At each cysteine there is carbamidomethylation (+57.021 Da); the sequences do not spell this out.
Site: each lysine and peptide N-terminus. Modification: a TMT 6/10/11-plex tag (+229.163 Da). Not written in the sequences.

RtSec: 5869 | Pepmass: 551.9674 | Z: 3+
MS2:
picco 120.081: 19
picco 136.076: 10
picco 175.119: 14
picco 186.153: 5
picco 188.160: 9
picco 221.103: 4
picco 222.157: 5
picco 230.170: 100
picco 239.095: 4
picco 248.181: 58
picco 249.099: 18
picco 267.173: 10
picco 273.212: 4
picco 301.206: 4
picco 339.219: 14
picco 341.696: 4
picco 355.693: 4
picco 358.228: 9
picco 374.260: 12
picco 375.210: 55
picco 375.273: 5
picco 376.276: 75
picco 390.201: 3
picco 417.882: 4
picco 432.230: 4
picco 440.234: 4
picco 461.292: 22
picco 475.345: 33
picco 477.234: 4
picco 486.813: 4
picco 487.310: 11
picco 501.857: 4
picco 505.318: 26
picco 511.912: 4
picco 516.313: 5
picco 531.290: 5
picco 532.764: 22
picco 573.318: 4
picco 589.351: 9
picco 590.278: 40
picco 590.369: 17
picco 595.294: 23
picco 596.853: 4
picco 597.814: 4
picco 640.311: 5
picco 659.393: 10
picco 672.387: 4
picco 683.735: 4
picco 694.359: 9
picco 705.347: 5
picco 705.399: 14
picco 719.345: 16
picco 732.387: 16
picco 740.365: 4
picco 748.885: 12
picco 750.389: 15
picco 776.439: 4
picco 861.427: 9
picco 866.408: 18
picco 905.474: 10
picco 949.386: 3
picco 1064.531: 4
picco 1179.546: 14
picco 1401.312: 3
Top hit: FRTDEADDVK
Confidence in the match: very high, 99%
Alternative assignments: none found
Modified residues: only the fixed ones; Molecular formula: C66[13C]8H118N16[15N]2O24; Error: +1.7 ppm; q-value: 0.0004; From protein: Ribosome quality control complex subunit NEMF (NEMF, O60524); Species: Homo sapiens; Order not shown by the fragments: F1-R2, T3-D4
Marked peaks:
120.081 → immonium F
230.170 → tag ion
267.173 → b2(2+)
375.210 → b4(2+)
376.276 → y1
475.345 → y2
516.313 → b2-NH3
532.764 → b7(2+)
590.278 → b8(2+)
590.369 → y3
705.399 → y4
732.387 → b4-NH3
776.439 → y5
861.427 → b5-NH3
905.474 → y6
1179.546 → b8

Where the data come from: Sample origin: Homo sapiens. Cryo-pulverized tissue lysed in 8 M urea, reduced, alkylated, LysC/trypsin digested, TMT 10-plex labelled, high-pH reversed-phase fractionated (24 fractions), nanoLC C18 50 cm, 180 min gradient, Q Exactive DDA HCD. Recorded for this sample: material: lung tissue; clinical group: never-smoker lung adenocarcinoma without EGFR or ALK alteration; extract: tryptic peptides, high-pH reversed-phase fraction, global proteome; fraction: 6. Protease: trypsin. MS/MS on Q Exactive, fragmentation by HCD.